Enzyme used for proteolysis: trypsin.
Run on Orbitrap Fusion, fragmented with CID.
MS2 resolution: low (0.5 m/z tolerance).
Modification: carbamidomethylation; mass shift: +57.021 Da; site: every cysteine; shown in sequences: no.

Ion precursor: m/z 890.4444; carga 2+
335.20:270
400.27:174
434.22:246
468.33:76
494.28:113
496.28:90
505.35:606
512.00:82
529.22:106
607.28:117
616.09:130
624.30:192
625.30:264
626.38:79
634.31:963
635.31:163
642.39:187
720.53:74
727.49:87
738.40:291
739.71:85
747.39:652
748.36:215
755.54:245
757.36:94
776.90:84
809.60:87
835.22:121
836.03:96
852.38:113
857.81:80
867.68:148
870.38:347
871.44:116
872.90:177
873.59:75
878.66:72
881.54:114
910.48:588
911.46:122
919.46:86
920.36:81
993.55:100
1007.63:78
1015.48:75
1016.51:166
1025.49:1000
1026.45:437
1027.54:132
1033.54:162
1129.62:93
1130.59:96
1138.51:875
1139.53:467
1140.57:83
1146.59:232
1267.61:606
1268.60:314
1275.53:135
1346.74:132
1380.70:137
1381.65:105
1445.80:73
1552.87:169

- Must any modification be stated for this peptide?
  Nope.

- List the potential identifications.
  {"LNGDLELDYIEAVCR": "confident, 99%"}

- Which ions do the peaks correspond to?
  y(2) 335.20; b(4) 400.27; y(3) 434.22; b(5)-NH3 496.28; y(4) 505.35; b(6)-H2O 624.30; b(6)-NH3 625.30; b(6)-NH3 isotope 626.38; y(5) 634.31; y(5) isotope 635.31; b(6) 642.39; b(7)-NH3 738.40; y(6) 747.39; y(6) isotope 748.36; b(7) 755.54; y(13)²⁺ 776.90; b(8)-H2O 852.38; b(8) 870.38; b(8) isotope 871.44; precursor-H2O²⁺ 881.54; y(7) 910.48; y(7) isotope 911.46; y(8)-H2O 1007.63; b(9)-H2O 1015.48; b(9)-NH3 1016.51; y(8) 1025.49; y(8) isotope 1026.45; b(9) 1033.54; b(10)-NH3 1129.62; y(9) 1138.51; y(9) isotope 1139.53; b(10) 1146.59; y(10) 1267.61; y(10) isotope 1268.60; b(11) 1275.53; b(12) 1346.74; y(11) 1380.70; y(11) isotope 1381.65; b(13) 1445.80; y(13) 1552.87

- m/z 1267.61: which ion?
  What appears at m/z 1267.61 is y(10), namely the last 10 residues (ELDYIEAVCR), charge 1+.